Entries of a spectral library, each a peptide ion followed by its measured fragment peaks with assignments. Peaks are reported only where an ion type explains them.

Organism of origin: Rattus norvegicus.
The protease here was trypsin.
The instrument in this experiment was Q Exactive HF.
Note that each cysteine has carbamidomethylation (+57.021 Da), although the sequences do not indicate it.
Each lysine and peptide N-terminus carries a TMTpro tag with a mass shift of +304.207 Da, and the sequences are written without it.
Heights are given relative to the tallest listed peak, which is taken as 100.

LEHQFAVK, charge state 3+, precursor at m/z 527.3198
110.0712 100 immonium H
120.0807 14 immonium F
248.1393 6 internal QF-CO
249.0983 3 internal EH-H2O
266.1248 5 internal HQ
267.1090 4 internal EH
276.1343 3 internal QF
305.2144 14 tag ion
347.1715 3 internal QFA
390.3035 7 a1
397.7278 3 b4-H2O²⁺
418.2978 23 b1
451.3199 71 y1
519.3456 7 a2
547.3411 93 b2
550.3883 41 y2
621.4255 47 y3
656.4051 26 a3
666.3883 2 b3-H2O
684.3998 98 b3
768.4937 36 y4
784.4637 18 a4
812.4589 84 b4
879.5258 6 y5-NH3
896.5532 5 y5
931.5324 8 a5
942.4997 5 b5-NH3
959.5270 21 b5
1013.5369 4 b6-NH3
1030.5640 12 b6
Confidence: near certain